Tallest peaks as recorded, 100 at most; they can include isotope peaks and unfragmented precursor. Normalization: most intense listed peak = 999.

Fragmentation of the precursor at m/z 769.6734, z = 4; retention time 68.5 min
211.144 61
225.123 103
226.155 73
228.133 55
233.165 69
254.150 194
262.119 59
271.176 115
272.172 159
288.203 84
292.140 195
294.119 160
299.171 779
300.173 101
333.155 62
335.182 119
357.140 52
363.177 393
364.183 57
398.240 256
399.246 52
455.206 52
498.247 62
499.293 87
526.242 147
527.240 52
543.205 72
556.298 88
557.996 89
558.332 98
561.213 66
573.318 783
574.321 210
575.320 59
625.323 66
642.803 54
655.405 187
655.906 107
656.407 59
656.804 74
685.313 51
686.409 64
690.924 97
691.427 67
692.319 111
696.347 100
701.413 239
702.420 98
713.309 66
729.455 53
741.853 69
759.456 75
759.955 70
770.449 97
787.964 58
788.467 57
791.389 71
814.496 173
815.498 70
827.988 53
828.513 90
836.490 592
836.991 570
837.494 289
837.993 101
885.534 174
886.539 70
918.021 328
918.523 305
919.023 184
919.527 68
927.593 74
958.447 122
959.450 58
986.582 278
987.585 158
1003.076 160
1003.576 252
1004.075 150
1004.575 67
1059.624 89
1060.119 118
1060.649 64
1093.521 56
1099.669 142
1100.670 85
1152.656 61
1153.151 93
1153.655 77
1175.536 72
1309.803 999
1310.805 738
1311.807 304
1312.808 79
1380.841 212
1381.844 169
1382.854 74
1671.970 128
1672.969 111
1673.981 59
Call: [Carbamidomethyl]-IQVTGSEGELGIYPGHAPLLTAIKPGMIR
Conf.: 70%
Lower-ranked matches: none in contention
Observed mass: 3074.664 Da
Fragment annotation: 211.14 internal-PL, 226.16 internal-KP, 228.13 internal-QV, 271.18 a2, 272.17 y7(3+), 288.20 y2, 292.14 internal-PGH, 299.17 b2, 300.17 b2 isotope, 363.18 internal-PGHA, 364.18 internal-PGHA isotope, 398.24 b3, 399.25 b3 isotope, 455.21 internal-YPGH, 499.29 b4, 558.00 y16(3+), 558.33 y16(3+) isotope, 573.32 y5, 574.32 y5 isotope, 575.32 y5 2nd isotope, 655.41 y12(2+), 655.91 y12(2+) isotope, 656.41 y12(2+) 2nd isotope, 690.92 y13(2+), 691.43 y13(2+) isotope, 701.41 y6, 702.42 y6 isotope, 759.46 y14(2+), 759.96 y14(2+) isotope, 787.96 y15(2+), 788.47 y15(2+) isotope, 814.50 y7, 815.50 y7 isotope, 836.49 y16(2+), 836.99 y16(2+) isotope, 837.49 y16(2+) 2nd isotope, 837.99 y16(2+) 3rd isotope, 885.53 y8, 886.54 y8 isotope, 918.02 y17(2+), 918.52 y17(2+) isotope, 919.02 y17(2+) 2nd isotope, 919.53 y17(2+) 3rd isotope, 958.45 b9, 959.45 b9 isotope, 986.58 y9, 987.59 y9 isotope, 1003.08 y19(2+), 1003.58 y19(2+) isotope, 1004.08 y19(2+) 2nd isotope, 1004.58 y19(2+) 3rd isotope, 1059.62 y20(2+), 1060.12 y20(2+) isotope, 1099.67 y10, 1100.67 y10 isotope, 1152.66 y22(2+), 1153.15 y22(2+) isotope, 1153.66 y22(2+) 2nd isotope, 1309.80 y12, 1310.81 y12 isotope, 1311.81 y12 2nd isotope, 1312.81 y12 3rd isotope, 1380.84 y13, 1381.84 y13 isotope, 1382.85 y13 2nd isotope, 1671.97 y16, 1672.97 y16 isotope, 1673.98 y16 2nd isotope

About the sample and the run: Organism of origin: Escherichia coli. Digestion enzyme: trypsin. Instrument: Q Exactive; fragmentation: HCD.